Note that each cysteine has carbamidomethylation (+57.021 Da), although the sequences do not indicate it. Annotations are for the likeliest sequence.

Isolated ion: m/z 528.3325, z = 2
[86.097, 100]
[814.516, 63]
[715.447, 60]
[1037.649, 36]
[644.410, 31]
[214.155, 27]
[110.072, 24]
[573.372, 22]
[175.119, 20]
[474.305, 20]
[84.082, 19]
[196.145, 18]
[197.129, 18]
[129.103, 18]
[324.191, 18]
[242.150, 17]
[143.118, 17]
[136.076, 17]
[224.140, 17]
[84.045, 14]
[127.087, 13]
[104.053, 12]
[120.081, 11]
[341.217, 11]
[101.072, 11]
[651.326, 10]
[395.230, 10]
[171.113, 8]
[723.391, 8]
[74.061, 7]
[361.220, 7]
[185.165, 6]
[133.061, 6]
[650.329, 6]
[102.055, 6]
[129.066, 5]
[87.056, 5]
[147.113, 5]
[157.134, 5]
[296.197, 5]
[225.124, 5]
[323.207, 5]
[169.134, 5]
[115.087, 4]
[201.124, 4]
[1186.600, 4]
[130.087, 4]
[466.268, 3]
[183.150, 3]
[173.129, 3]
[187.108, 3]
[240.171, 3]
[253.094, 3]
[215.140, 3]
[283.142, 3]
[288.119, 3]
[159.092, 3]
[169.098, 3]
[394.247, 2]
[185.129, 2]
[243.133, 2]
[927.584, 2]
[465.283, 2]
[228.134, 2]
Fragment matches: 84.045 imm. Q-NH3, 86.097 imm. L/I, 101.072 a1, 143.118 internal VA-CO, 169.098 internal SV-H2O, 171.113 internal VA, 173.129 internal LS-CO, 175.119 y1, 187.108 internal SV, 201.124 internal LS, 214.155 a2, 224.140 b2-H2O, 225.124 b2-NH3, 242.150 b2, 323.207 b3-H2O, 324.191 b3-NH3, 341.217 b3, 361.220 y3, 394.247 b4-H2O, 395.230 b4-NH3, 465.283 b5-H2O, 466.268 b5-NH3, 474.305 y4, 573.372 y5, 644.410 y6, 715.447 y7, 814.516 y8
Candidates, best first:
#1 QLVAAVLSVR	99%
Modified residues: none; Explained intensity: 62%; Backbone bonds with an ion: 7 of 9; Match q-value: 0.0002; Source protein: Altronate oxidoreductase (uxaB, A0A7H8UGV7); Location: 437-446; Measured neutral mass: 1054.650 Da

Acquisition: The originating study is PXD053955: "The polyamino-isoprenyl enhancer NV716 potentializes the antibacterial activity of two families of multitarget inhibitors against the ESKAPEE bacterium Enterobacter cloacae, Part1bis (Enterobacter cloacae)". The sample was prepared from Enterobacter cloacae. Conditions of this sample: strain: ATCC 23355; material: cell lysate; extract: streptavidin enrichment of click-labelled proteins. Digestion protease: trypsin. Data acquired on Q Exactive Plus. Fragment peaks have been charge-reduced to 1+ wherever their charge could be determined.